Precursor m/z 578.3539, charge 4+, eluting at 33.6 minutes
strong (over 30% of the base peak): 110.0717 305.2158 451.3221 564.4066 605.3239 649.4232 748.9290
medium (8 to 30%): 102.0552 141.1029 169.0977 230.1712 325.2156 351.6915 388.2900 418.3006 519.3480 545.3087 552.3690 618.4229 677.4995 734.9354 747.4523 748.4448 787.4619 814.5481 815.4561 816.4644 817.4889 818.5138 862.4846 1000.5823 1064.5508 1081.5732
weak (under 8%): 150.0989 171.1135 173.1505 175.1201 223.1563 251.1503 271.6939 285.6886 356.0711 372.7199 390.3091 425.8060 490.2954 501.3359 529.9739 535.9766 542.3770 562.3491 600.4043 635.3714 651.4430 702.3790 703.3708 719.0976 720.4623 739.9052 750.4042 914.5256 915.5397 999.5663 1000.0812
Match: [+304.2071]-ITVEDSDK[+304.2071]HLLK[+304.2071] [99%]
PTMs: a TMTpro tag on the N-terminus, a TMTpro tag on K8 and a TMTpro tag on K12; Theoretical neutral mass: 2309.3776 Da; Matched intensity: 51%; Bond coverage: 10 of 11; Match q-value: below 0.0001; Organism: Mus musculus; Precursor neutral mass: 2309.386 Da
Identified fragments:
102.0552 immonium E
110.0717 immonium H
223.1563 int HL-CO
251.1503 int HL
305.2158 intact tag
390.3091 a(1)
418.3006 b(1)
451.3221 y(1)
501.3359 b(2)-H2O
519.3480 b(2)
545.3087 b(9)+++
564.4066 y(2)
600.4043 b(3)-H2O
618.4229 b(3)
635.3714 int SDK[+304.2071]
677.4995 y(3)
747.4523 b(4)
748.9290 b(8)++
750.4042 int DSDK[+304.2071]
814.5481 y(4)
862.4846 b(5)
1064.5508 b(7)
Looks chimeric with: [+304.2071]-GQDPLVPAPTK[+304.2071] [z=3] - b(2) 490.2954, y(2) 552.3690, b(3) 605.3239, y(3) 649.4232, b(4) 702.3790, y(4) 720.4623, b(5) 815.4561, b(6) 914.5256

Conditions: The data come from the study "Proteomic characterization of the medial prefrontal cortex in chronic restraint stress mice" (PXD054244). The sample derives from Mus musculus. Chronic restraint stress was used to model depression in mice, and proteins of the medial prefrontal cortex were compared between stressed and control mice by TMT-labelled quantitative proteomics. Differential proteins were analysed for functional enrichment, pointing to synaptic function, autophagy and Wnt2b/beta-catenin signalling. The sample: material: medial prefrontal cortex. The enzyme used for digestion was trypsin. The data come from Orbitrap Fusion Lumos.